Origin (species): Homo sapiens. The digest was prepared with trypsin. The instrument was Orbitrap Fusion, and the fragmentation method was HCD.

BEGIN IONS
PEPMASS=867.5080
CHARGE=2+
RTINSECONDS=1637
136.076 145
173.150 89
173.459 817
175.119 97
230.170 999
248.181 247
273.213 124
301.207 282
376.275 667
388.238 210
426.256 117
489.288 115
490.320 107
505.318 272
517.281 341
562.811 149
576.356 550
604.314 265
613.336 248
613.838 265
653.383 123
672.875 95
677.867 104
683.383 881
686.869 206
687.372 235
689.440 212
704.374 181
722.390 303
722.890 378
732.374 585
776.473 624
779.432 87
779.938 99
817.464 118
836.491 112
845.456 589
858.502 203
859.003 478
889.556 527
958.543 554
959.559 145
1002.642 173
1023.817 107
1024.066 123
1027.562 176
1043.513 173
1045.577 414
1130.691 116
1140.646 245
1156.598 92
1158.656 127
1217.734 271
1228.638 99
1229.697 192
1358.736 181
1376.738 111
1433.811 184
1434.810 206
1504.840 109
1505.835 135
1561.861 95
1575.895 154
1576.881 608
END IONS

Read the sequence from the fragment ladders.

The precursor is at m/z 867.5080, its charge is 2+, and its neutral mass is 1733.001 Da.

Starting from water plus a proton (19.018), the y series reads from the C-terminus:
y1 376.275: +357.257 = K(+229.16)
y2 505.318: +129.043 = E
y3 576.356: +71.038 = A
y4 689.440: +113.084 = L/I
y5 776.473: +87.033 = S
y6 889.556: +113.083 = L/I
y7 1002.642: +113.086 = L/I
y8 1130.691: +128.049 = Q
y9 1217.734: +87.043 = S
y11 1433.811: +216.077 = a gap that may be D + T, or E + S (this step gives no order)
Taking the last y ion from MH+ leaves 300.20 = A with the terminal +229.16

b series from the N-terminal end, starting value H+ (1.007):
b1 301.207: +300.200 = A with the terminal +229.16
b2 388.238: +87.031 = S
b3 517.281: +129.043 = E
b4 604.314: +87.033 = S
b5 732.374: +128.060 = Q
b6 845.456: +113.082 = L/I
b7 958.543: +113.087 = L/I
b8 1045.577: +87.034 = S
b9 1158.656: +113.079 = L/I
b10 1229.697: +71.041 = A
b11 1358.736: +129.039 = E
MH+ less water exceeds the last b ion by 357.26, corresponding to K(+229.16)

Match = [+229.1629]-ASESQILSIAEK[+229.1629], mass (calc.) = 1732.998 Da. Note that the steps do not separate L from I.

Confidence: secure
Fragment ions: y1 376.275 | y2 505.318 | y3 576.356 | y4 689.440 | y5 776.473 | y6 889.556 | y7 1002.642 | y8 1130.691 | y9 1217.734 | y11 1433.811 | b1 301.207 | b2 388.238 | b3 517.281 | b4 604.314 | b5 732.374 | b6 845.456 | b7 958.543 | b8 1045.577 | b9 1158.656 | b10 1229.697 | b11 1358.736 | b8-H2O 1027.562 | b9-H2O 1140.646 | a1 273.213 | a3 489.288 | a5 704.374 | a6 817.464 | precursor-H2O++ 858.502 | precursor-NH3++ 859.003 | cleaved tag 230.170 | y11 13C 1434.810